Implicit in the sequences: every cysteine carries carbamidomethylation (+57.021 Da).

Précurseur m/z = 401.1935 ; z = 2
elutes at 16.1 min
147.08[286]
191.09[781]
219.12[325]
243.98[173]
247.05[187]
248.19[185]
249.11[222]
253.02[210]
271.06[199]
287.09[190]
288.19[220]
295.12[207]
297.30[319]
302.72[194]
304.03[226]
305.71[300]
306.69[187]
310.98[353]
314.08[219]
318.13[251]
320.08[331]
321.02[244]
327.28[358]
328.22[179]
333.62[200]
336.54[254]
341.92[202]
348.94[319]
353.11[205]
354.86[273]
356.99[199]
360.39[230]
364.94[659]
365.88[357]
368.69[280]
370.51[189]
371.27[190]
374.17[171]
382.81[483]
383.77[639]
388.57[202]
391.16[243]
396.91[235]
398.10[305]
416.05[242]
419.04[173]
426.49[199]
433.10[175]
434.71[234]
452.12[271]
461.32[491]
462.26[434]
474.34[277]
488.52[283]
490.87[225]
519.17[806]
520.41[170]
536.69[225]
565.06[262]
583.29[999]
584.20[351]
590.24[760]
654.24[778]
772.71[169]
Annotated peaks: 147.08 [y1]; 348.94 [y3]; 583.29 [y5]; 654.24 [y6]; 219.12 [b2]; 288.19 [b3-H2O]; 191.09 [a2]; 584.20 [y5 isotope]
Best match: FASM[Oxidation]TTK
Chance of being right: 0.99
Chemical formula: C34H56N8O12S | Theoretical neutral mass: 800.3738 Da | Mass error: -1.7 ppm | From protein: Ferredoxin--NADP+ reductase, subunit alpha (HMPREF0389_00043, D6GR39) | Protein positions: 204-210 | Taxon: Filifactor alocis | Precursor neutral mass: 800.372 Da | Order not shown by the fragments: S3-M4

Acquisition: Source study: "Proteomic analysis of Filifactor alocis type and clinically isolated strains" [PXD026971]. Sample species: Filifactor alocis. Conditions of this sample: material: cells; medium: fastidious anaerobe agar; time: 3 days; extract: tryptic digest (PreOmics iST). Proteins were proteolysed with trypsin. Which instrument and fragmentation? Orbitrap Fusion and HCD. Fragment m/z values are accurate only to about 0.5.